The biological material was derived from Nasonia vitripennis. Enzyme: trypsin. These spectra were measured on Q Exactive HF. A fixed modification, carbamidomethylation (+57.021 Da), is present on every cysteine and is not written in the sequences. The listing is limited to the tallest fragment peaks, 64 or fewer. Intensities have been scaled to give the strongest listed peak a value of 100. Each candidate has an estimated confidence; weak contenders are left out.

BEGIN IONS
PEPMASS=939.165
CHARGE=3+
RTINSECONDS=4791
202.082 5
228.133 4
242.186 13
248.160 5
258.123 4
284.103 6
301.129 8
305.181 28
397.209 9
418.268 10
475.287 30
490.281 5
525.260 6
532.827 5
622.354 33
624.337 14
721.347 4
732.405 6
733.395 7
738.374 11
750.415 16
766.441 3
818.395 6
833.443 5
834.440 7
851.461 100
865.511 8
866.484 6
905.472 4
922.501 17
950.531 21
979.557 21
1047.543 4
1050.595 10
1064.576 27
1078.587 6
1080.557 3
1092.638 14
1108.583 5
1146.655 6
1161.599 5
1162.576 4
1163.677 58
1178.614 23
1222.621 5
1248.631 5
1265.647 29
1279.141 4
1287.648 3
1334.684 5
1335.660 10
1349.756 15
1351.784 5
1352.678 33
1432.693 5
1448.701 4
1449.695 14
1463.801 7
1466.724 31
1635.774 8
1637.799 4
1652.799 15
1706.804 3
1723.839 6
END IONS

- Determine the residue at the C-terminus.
  That is lysine (K).

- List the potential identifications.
  1. IKPGLEGAVNLAWNSSNNVTQFGLGTK	0.99

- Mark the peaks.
  202.082 int. NS, 228.133 int. NL, 242.186 b2, 248.160 y2, 258.123 int. AW, 301.129 int. WN, 305.181 y3, 397.209 int. PGLE, 418.268 y4, 475.287 y5, 490.281 b10++, 622.354 y6, 732.405 b14++, 750.415 y7, 766.441 b8, 818.395 y15-NH3++, 833.443 y8-H2O, 834.440 y8-NH3, 851.461 y8, 865.511 b9, 950.531 y9, 979.557 b10, 1047.543 y10-NH3, 1064.576 y10, 1092.638 b11, 1146.655 b12-NH3, 1162.576 b22-NH3++, 1163.677 b12, 1178.614 y11, 1248.631 y12-NH3, 1265.647 y12, 1279.141 y25-NH3++, 1287.648 y25++, 1335.660 y13-NH3, 1349.756 b13, 1352.678 y13, 1448.701 y14-H2O, 1449.695 y14-NH3, 1463.801 b14, 1466.724 y14, 1635.774 y15-NH3, 1652.799 y15, 1706.804 y16-NH3, 1723.839 y16